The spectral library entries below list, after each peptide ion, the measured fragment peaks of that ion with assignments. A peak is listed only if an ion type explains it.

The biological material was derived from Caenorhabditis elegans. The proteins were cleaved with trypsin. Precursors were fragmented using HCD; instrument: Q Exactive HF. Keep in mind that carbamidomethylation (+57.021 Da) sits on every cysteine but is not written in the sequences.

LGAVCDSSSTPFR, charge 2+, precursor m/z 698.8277
242.149; 100 = b3
171.113; 83 = b2
1056.442; 83 = y9
896.408; 51 = y8
175.119; 46 = y1
781.379; 20 = y7
694.351; 16 = y6
419.240; 16 = y3
143.117; 13 = a2
133.043; 13 = immonium C(cam)
Match probability: 0.99